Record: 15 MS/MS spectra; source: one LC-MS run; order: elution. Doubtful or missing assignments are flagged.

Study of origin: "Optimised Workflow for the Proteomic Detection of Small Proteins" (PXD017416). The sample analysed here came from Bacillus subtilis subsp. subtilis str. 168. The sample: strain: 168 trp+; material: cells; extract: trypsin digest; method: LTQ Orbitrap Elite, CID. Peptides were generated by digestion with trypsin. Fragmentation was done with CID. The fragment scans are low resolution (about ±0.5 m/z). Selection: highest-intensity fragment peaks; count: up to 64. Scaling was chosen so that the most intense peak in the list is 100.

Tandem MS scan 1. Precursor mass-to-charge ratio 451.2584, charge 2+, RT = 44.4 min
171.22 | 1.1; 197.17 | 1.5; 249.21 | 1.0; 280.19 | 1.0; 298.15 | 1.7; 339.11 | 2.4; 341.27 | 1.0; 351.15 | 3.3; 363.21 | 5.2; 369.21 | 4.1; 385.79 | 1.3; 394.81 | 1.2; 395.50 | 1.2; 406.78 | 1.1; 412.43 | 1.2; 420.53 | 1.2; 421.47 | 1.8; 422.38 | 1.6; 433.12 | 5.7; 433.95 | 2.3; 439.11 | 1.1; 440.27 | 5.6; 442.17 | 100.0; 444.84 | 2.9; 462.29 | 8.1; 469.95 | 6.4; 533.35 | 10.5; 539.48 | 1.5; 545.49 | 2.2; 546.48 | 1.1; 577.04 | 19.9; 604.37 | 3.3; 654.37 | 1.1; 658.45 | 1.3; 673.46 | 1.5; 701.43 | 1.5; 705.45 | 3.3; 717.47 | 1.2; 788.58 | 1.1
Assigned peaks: no assignments
Candidates, best first: no reliable match

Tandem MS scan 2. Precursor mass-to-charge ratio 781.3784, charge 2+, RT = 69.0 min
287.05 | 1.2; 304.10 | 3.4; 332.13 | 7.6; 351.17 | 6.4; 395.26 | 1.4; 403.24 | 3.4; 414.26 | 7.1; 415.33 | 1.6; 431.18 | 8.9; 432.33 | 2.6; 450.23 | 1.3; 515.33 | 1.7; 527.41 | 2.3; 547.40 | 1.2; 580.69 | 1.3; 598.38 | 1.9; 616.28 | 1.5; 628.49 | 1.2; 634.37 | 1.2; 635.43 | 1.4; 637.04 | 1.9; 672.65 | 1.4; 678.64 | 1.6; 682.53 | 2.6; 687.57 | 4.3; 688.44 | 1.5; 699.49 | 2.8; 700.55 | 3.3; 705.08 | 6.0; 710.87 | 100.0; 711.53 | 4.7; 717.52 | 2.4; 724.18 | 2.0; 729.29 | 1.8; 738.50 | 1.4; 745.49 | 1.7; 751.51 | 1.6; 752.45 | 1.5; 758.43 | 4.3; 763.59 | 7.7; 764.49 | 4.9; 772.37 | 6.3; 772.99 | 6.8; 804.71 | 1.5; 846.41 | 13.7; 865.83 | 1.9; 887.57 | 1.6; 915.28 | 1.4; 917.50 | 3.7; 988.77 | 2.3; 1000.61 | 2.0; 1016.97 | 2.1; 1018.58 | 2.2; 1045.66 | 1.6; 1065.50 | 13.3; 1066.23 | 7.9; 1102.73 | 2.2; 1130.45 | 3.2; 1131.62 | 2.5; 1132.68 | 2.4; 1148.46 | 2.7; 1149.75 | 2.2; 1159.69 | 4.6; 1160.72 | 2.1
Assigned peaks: y4 414.26; y5 +L 527.41; y7 +AC[Carbamidomethyl] 758.43; y12 1159.69; b4 403.24; b12 1148.46; b12-18 1130.45; prec-18^2 772.37; y4+i 415.33; b12-18+i 1131.62; y12+i 1160.72
Candidates, best first: {"GMTLGGGTEAC[Carbamidomethyl]LPAAR": "99%"}
Precursor error: +2.2 ppm

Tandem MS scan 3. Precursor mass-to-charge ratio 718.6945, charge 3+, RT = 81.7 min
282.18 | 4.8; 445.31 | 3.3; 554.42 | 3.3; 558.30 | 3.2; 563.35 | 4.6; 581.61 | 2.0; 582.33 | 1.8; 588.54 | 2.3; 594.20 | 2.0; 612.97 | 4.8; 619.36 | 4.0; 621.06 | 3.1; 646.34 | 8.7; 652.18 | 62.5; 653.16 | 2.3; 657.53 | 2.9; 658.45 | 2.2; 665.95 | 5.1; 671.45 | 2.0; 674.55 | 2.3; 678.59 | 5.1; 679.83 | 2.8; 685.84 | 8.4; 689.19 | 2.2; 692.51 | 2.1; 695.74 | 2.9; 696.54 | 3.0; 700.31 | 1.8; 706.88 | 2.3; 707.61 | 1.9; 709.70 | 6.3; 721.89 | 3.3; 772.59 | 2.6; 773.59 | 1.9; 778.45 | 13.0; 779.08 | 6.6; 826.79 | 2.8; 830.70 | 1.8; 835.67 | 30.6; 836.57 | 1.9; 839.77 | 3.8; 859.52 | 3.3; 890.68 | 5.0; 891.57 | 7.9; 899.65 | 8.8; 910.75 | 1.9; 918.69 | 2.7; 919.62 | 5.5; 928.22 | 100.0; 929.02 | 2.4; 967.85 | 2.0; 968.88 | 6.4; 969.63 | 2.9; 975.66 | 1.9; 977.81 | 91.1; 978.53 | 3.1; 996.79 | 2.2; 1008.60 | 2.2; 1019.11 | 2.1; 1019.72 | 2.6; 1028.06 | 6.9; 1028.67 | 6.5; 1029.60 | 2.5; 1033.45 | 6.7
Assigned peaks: y4 445.31; y5 +L 558.30; y6 +V 657.53; y7 +D 772.59; y8 +S 859.52; y10^2 +EH 563.35; y11^2 +D 621.06; y13^2 +SD 721.89; y14^2 +L 778.45; y15^2 +N 835.67; y16^2 +Q 899.65; y17^2 +G 928.22; y18^2 +V 977.81; y18^3 652.18; y19^2 +T 1028.06; y19^3 685.84; y9-18 978.53; b3-18 282.18; y18-18^3 or y18-17^3 646.34
Candidates, best first: {"VTVGQNLSDDEHSDVLGQLK": "99%"}
Precursor error: +0.8 ppm

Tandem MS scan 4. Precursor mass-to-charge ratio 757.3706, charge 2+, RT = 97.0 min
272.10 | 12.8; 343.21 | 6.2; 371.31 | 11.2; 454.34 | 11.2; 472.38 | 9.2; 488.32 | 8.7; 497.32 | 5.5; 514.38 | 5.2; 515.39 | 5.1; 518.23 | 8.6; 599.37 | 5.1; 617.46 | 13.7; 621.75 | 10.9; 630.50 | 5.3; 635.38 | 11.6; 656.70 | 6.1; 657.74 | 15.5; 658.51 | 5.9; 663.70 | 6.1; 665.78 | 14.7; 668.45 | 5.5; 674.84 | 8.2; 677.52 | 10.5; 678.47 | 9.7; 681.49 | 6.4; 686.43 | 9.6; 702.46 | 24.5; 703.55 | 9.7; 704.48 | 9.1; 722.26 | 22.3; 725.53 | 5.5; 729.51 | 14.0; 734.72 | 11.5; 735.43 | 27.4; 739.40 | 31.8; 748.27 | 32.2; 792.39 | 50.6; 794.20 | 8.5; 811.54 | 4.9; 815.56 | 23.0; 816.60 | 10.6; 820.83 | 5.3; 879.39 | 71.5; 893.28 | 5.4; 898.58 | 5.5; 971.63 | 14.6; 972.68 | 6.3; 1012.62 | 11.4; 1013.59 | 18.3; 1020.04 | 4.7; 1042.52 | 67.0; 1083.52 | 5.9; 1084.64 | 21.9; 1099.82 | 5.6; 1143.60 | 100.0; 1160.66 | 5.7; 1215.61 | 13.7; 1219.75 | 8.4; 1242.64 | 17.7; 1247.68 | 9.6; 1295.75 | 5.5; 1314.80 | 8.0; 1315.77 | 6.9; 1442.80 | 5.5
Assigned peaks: y6 735.43; y7 +G 792.39; y8 +S 879.39; y9 +Y 1042.52; y10 +T 1143.60; y11 +V 1242.64; y11^2 621.75; b3 +TGL 272.10; b4 +V 371.31; b5 +T 472.38; b6 +Y 635.38; b10 1013.59; b11 +F 1160.66; b12 +S 1247.68; b13^2 +T 674.84; b5-18 454.34; b6-18 617.46; a4 343.21; prec-18^2 748.27
Candidates, best first: {"TGLVTYSGPHFSTF": "99%"}
Precursor error: +1.2 ppm

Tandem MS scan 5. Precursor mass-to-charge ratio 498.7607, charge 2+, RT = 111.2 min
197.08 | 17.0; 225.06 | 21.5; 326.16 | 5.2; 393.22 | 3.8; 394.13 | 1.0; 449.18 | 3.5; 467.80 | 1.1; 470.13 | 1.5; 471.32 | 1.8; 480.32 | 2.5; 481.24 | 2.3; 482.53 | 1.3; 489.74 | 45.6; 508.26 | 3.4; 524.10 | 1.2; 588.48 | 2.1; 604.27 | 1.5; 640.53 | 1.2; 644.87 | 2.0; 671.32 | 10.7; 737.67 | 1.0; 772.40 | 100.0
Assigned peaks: y3 +FAR 393.22; y4 +D 508.26; y5 +Y 671.32; y6 +T 772.40; b2 +[Delta:H(2)C(2)]-VV 225.06; b3 +T 326.16; b5 +YD 604.27; a2 197.08; prec-18^2 489.74; y3+i 394.13
Candidates, best first: {"[Delta:H(2)C(2)]-VVTYDFAR": "70%"}

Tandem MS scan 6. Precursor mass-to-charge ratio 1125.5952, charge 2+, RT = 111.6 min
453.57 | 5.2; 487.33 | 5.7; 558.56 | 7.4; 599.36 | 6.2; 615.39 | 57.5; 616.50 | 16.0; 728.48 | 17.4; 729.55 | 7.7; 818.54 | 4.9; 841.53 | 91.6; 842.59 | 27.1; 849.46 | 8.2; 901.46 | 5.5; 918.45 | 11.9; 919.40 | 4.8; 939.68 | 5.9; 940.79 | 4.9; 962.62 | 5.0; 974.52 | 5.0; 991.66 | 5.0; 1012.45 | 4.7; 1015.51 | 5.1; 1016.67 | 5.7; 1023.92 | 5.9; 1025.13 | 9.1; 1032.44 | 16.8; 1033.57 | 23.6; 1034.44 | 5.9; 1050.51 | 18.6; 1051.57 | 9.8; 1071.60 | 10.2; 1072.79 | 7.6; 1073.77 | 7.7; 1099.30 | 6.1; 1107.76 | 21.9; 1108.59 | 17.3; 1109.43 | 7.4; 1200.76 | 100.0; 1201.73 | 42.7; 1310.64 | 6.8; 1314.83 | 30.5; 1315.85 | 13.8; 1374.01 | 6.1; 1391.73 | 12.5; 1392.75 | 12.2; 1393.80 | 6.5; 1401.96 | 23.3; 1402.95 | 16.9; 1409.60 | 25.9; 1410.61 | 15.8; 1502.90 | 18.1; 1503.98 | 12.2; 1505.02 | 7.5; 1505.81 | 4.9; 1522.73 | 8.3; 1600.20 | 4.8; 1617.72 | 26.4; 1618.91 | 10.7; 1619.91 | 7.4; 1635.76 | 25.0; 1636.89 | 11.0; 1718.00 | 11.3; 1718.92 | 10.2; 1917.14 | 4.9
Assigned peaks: y5 487.33; y6 +A 558.56; y7 +G 615.39; y8 +I 728.48; y9 +L 841.53; y12 +PYV 1200.76; y13 +N 1314.83; y14 +S 1401.96; y15 +T 1502.90; y17 +TN 1718.00; y18^2 +C[Carbamidomethyl] 939.68; b8 849.46; b10 +SN 1050.51; b12 +PY 1310.64; b13 +V 1409.60; b14 +L 1522.73; b15 +I 1635.76; b9-18 918.45; b10-18 1032.44; b13-18 1391.73; b15-18 1617.72; y20^2 or b10-17 1033.57; y7+i 616.50; y8+i 729.55; y9+i 842.59; b10+i 1051.57; y12+i 1201.73; y13+i 1315.85; b13-18+i 1392.75; y14+i 1402.95; b13+i 1410.61; y15+i 1503.98; b15-18+i 1618.91; b15+i 1636.89; y17+i 1718.92
Candidates, best first: {"AITSC[Carbamidomethyl]TNTSNPYVLIGAGLVAK": "99%"}
Precursor error: +1.5 ppm

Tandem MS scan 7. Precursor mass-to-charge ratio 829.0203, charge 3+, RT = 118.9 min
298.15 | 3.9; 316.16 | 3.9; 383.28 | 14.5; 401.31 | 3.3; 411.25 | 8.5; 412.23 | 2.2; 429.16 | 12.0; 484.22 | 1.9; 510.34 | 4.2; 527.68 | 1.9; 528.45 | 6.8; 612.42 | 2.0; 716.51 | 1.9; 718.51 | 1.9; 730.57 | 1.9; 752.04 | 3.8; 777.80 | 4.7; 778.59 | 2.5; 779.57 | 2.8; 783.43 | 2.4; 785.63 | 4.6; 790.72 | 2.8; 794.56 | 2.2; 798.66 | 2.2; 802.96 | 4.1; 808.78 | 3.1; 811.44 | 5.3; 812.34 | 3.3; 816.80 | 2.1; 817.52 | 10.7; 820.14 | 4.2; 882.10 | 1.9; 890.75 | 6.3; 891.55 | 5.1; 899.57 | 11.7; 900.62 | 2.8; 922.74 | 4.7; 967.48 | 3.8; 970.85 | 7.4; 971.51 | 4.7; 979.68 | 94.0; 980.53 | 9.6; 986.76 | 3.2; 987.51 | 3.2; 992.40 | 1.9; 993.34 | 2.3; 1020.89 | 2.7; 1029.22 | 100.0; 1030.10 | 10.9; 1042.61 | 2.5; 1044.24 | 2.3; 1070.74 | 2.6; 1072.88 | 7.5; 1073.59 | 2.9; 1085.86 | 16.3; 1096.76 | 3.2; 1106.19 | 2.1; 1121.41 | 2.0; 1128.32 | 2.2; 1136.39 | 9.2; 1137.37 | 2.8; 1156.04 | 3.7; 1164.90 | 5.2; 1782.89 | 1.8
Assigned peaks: y7 967.48; y12^2 777.80; y14^2 +QD 899.57; y15^2 +C[Carbamidomethyl] 979.68; y16^2 +V 1029.22; y17^2 +I 1085.86; y18^2 +T 1136.39; b3 +[Delta:H(2)C(2)]-MGT 316.16; b4 +I 429.16; b5 +V 528.45; b3-18 298.15; b4-18 411.25; b5-18 510.34; b4-18+i 412.23
Candidates, best first: {"[Delta:H(2)C(2)]-MGTIVC[Carbamidomethyl]QDC[Carbamidomethyl]NEAIHYFEDEK": "35%"}

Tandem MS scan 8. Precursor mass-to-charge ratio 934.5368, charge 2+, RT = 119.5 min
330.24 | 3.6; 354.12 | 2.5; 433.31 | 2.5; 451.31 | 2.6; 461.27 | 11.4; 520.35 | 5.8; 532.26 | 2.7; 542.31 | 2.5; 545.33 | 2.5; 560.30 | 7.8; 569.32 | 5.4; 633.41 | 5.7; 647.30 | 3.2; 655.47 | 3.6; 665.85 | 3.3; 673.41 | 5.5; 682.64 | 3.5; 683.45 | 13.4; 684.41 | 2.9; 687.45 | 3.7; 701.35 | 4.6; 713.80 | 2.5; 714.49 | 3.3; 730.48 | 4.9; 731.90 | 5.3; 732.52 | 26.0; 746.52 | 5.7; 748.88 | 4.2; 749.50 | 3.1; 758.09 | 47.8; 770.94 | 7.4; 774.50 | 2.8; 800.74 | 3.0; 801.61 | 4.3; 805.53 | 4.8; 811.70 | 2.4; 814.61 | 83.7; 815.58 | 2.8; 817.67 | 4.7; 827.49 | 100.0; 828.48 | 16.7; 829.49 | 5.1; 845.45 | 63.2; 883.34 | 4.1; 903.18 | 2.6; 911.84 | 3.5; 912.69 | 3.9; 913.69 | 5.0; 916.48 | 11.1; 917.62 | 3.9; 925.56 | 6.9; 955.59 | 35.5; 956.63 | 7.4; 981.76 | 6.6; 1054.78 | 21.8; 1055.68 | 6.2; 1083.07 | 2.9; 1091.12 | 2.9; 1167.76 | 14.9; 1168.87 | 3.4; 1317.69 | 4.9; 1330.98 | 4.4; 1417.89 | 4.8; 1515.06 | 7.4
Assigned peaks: y5 545.33; y7 +GQ 730.48; y8 +P 827.49; y9 +K 955.59; y10 +V 1054.78; y11 +L 1167.76; y13 +SY 1417.89; y14^2 +P 758.09; b3 +[Delta:H(2)C(2)]-VDI 354.12; b4 +P 451.31; b6 +SY 701.35; b8 +LV 913.69; y6-18 655.47; b4-18 433.31; b5-18 520.35; b6-18 683.45; y15^2 or b7 814.61; prec-18^2 925.56; b6-18+i 684.41; y8+i 828.48; y9+i 956.63; y10+i 1055.68; y11+i 1168.87
Candidates, best first: {"[Delta:H(2)C(2)]-VDIPSYLVKPGQTIGVR": "90%"}
Precursor error: +1.2 ppm

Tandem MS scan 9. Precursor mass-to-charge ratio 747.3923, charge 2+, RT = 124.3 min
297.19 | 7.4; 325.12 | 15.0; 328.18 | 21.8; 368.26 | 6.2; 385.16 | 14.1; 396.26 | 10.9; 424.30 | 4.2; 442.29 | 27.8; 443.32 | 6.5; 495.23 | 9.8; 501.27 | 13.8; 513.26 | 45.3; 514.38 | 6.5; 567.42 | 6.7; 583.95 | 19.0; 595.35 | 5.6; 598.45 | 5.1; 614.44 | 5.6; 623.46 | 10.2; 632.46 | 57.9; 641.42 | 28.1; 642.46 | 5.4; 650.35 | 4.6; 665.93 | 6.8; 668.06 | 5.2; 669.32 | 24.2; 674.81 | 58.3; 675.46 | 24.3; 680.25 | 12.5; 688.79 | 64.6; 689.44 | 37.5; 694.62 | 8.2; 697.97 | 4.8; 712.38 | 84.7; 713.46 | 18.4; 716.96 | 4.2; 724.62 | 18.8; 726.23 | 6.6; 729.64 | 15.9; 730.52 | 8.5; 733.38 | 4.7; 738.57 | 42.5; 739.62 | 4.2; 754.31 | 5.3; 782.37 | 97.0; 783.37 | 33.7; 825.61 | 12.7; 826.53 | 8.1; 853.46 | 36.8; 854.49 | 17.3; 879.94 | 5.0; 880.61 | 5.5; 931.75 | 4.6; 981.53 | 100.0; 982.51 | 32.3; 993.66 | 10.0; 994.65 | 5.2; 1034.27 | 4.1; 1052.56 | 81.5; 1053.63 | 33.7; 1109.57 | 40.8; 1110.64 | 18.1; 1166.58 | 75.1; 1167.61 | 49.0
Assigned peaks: y3 +PLV 328.18; y4 +G 385.16; y5 +G 442.29; y6 +A 513.26; y7 +Q 641.42; y8 +A 712.38; y9 +I 825.61; b6 669.32; b7 +I 782.37; b8 +A 853.46; b9 +Q 981.53; b10 +A 1052.56; b11 +G 1109.57; b12 +G 1166.58; b12^2 583.95; b13^2 +P 632.46; y4-17 368.26; y5-18 424.30; y6-18 495.23; y11-18 993.66; a7 754.31; prec-18^2 738.57; y5+i 443.32; y6+i 514.38; y7+i 642.46; y8+i 713.46; b7+i 783.37; y9+i 826.53; b8+i 854.49; b9+i 982.51; y11-18+i 994.65; b10+i 1053.63; b11+i 1110.64; b12+i 1167.61
Candidates, best first: {"[Delta:H(2)C(2)]-FAHTDAIAQAGGPLV": "75%"}

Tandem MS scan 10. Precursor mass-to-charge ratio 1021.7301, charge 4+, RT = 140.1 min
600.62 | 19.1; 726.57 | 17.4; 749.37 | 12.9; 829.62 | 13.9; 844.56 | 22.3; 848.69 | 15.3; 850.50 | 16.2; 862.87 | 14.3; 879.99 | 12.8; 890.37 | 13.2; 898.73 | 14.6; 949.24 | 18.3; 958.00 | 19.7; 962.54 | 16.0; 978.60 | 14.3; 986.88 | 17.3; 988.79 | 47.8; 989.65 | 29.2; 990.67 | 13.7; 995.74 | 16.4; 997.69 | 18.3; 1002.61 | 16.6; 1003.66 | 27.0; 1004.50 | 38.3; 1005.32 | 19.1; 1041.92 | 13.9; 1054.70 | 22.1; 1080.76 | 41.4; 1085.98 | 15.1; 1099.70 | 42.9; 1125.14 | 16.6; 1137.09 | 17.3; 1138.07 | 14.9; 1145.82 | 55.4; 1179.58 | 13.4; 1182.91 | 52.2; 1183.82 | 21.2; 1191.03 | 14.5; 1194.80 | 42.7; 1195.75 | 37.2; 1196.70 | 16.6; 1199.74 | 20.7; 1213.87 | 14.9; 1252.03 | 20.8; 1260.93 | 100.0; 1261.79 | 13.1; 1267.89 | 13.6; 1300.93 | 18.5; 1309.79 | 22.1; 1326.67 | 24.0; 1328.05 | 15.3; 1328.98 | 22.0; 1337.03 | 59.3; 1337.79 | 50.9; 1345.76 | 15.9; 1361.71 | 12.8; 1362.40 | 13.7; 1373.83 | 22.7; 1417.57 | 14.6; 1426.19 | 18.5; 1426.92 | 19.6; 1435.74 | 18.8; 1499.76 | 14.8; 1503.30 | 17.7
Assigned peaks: y8 978.60; y11 +MVT 1309.79; y17^2 988.79; y19^2 +LA 1080.76; y20^2 +I 1137.09; y21^2 +D 1194.80; y24^2 +GNL 1337.03; b18^2 962.54; b20^2 +LA 1054.70; b24^2 1300.93
Candidates, best first: {"LLEAAESDPDEQIGNLDILAPEEHSSMVTDWQSVSEK selected as M+1": "30%", "LLEAAESDPDEQIGN[Deamidated]LDILAPEEHSSMVTDWQSVSEK": "15%", "LLEAAESDPDEQIGNLDILAPEEHSSMVTDWQ[Deamidated]SVSEK": "15%"}

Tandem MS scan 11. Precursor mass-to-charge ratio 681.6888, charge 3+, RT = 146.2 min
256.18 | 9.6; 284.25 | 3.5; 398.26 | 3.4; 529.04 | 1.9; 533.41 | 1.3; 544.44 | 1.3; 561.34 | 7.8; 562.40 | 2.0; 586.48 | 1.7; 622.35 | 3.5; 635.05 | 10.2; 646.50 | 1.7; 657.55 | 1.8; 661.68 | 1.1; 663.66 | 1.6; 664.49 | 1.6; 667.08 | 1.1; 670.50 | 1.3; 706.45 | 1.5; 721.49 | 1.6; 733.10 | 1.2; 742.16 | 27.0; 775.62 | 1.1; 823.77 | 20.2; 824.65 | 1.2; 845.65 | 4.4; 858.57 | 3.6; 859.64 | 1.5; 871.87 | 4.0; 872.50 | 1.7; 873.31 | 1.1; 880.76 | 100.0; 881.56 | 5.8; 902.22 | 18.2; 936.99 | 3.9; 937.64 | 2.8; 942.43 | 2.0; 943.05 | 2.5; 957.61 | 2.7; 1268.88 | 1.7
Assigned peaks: y5 622.35; y7 +HV 858.57; y8 +V 957.61; y11^2 +PDV 635.05; y13^2 +IT 742.16; y14^2 +Y 823.77; y15^2 +N 880.76; y16^2 +L 936.99; b2 +[Carbamidomethyl]-LL 284.25; b3 +N 398.26; b4 +Y 561.34; a2 256.18; b4+i 562.40; y7+i 859.64
Candidates, best first: {"[Carbamidomethyl]-LLNYITPDVVHVMMQGR": "85%"}
Precursor error: +0.2 ppm

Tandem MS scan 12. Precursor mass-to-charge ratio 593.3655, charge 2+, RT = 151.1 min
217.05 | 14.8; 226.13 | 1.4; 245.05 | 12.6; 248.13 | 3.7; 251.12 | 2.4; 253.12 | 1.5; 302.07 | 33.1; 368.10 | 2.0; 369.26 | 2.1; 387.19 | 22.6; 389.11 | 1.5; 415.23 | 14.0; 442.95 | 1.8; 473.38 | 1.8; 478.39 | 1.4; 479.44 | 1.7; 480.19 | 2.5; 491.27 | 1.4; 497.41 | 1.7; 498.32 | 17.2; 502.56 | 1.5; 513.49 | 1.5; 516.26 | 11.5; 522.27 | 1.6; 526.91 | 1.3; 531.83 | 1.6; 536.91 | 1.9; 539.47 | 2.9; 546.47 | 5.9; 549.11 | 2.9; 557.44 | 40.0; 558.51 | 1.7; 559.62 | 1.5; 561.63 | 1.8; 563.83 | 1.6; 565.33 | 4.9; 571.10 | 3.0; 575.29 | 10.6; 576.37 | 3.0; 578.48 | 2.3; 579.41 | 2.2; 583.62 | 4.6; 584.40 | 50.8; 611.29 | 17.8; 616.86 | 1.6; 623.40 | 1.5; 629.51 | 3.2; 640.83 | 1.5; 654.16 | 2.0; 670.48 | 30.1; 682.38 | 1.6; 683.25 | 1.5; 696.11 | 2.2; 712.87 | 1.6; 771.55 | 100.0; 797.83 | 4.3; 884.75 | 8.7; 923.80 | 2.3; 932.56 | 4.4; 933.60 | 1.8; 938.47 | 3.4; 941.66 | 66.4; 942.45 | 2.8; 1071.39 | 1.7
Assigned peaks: y2 +TK 248.13; y5 +PLV 557.44; y6 +I 670.48; y7 +T 771.55; y8 +L 884.75; y9 +G 941.66; b2 +[Delta:H(2)C(2)]-AF 245.05; b3 +G 302.07; b4 +L 415.23; b5 +T 516.26; b6 +I 629.51; b9 +PLV 938.47; y5-18 539.47; y9-18 923.80; b5-18 498.32; b6-18 611.29; a2 217.05; a4 387.19; prec-18^2 584.40; y5+i 558.51
Candidates, best first: {"[Delta:H(2)C(2)]-AFGLTIPLVTK": "80%"}

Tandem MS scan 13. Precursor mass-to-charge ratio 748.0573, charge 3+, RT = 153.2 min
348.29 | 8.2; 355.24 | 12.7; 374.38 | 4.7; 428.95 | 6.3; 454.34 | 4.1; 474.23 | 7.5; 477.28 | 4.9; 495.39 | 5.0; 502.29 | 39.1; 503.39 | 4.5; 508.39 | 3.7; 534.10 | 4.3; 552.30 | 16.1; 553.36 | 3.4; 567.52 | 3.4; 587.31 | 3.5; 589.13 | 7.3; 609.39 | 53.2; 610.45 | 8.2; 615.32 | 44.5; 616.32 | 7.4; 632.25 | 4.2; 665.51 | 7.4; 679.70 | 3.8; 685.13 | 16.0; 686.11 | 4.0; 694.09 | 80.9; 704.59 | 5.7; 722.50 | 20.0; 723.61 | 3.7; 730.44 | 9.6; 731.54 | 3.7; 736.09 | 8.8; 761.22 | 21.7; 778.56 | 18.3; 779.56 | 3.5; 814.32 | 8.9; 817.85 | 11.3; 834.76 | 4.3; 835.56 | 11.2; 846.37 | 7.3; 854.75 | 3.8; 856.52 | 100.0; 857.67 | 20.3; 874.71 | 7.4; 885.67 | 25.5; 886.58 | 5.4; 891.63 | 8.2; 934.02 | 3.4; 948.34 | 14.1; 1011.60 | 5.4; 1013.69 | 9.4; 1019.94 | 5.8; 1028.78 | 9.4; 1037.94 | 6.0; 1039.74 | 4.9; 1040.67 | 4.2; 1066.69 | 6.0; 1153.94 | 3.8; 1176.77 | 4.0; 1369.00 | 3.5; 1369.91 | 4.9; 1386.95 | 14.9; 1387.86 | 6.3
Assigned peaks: y3 +NSK 348.29; y4 +F 495.39; y5 +G 552.30; y6 +G 609.39; y7 +L 722.50; y8 +Y 885.67; y9 +Q 1013.69; y10 +Y 1176.77; y12^2 +PL 694.09; y14^2 +QI 814.32; b4 355.24; b5 +F 502.29; b8 +LQI 856.52; b10 +PL 1066.69; b10^2 534.10; b13^2 +YQY 761.22; b14^2 +L 817.85; b16^2 +GG 874.71; b17^2 +F 948.34; y4-18 477.28; y12-18^2 685.13; y18-18^2 1028.78; b19-18^2 1039.74; b6 or b11^2 615.32; b5+i 503.39; y5+i 553.36; y6+i 610.45; y7+i 723.61; b8+i 857.67; y8+i 886.58
Candidates, best first: {"[Delta:H(2)C(2)]-AAADFLQIPLYQYLGGFNSK": "90%"}
Precursor error: +1.4 ppm

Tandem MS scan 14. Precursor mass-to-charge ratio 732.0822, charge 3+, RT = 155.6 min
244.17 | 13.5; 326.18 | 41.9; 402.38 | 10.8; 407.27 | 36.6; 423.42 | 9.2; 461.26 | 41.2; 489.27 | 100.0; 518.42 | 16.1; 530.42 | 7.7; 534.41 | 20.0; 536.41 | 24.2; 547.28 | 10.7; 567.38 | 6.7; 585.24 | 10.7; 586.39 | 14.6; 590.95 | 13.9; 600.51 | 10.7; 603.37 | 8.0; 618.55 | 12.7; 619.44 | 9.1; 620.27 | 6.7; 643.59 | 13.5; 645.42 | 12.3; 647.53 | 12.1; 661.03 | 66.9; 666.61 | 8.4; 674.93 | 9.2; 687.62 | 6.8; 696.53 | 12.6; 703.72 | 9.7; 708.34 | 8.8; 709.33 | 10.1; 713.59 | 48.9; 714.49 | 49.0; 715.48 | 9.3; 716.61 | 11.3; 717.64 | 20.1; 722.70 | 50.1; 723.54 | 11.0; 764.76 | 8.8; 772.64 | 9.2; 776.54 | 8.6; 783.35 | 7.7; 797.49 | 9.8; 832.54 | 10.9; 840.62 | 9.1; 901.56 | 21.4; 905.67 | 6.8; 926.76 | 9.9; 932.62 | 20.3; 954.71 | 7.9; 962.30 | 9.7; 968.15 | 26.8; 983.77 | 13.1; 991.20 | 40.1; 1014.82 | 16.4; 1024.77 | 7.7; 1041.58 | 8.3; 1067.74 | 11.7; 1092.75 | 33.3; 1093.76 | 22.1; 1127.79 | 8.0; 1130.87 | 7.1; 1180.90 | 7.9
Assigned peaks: y4 402.38; y5 +Q 530.42; y6 +I 643.59; y7 +E 772.64; y8 +E 901.56; y9 +L 1014.82; y10 +L 1127.79; y17^2 905.67; y18^2 +L 962.30; b9 954.71; b10 +L 1067.74; b10^2 534.41; b11 +L 1180.90; b11^2 590.95; b12^2 +L 647.53; b14^2 +EE 776.54; b17^2 +IQA 932.62; b18^2 +A 968.15; b19^2 +L 1024.77; a2 244.17
Candidates, best first: {"[Carbamidomethyl]-ITLSPEGAQLLLEEIQAALK": "35%"}

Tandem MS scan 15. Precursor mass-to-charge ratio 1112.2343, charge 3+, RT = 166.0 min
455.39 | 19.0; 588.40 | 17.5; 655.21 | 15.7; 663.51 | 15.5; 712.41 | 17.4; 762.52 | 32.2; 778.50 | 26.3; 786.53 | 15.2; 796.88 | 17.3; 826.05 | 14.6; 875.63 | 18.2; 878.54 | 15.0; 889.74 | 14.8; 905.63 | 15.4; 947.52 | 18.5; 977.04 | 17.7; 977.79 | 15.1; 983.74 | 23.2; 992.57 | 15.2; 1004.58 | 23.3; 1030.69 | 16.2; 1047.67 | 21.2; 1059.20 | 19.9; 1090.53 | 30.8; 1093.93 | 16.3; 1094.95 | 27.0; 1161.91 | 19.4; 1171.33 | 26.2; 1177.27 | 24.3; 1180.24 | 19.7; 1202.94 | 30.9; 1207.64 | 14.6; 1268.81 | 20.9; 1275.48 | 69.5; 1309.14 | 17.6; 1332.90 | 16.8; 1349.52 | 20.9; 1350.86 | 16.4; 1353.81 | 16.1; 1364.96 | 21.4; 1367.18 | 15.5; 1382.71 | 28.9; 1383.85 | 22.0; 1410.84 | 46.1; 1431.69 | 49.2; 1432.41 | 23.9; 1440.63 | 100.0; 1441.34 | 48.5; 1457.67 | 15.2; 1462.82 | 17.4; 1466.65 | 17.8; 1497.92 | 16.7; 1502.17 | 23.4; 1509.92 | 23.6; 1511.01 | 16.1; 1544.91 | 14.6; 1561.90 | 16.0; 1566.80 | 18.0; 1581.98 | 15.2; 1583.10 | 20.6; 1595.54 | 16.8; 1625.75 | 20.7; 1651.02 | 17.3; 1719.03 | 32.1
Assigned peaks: y6 588.40; y11 1047.67; y14 +TFN[Deamidated] 1410.84; y24^2 1177.27; y26^2 +PV 1275.48; y29^2 +PSF 1440.63; b4 455.39; b7 +PSF 786.53; b14^2 762.52; b23^2 1180.24; b29^2 1466.65; b30^2 +A 1502.17; y29-18^2 1431.69; y31-18^2 1544.91; b20-18^2 1004.58; b23-18^2 1171.33; y9 or b18^2 905.63
Candidates, best first: {"EVLIPSFPVEPVDTTGAGDTFN[Deamidated]AAFAVALAEGK": "30%", "EVLIPSFPVEPVDTTGAGDTFNAAFAVALAEGK selected as M+1": "10%"}
Either deamidation, or the instrument picked a heavier isotope.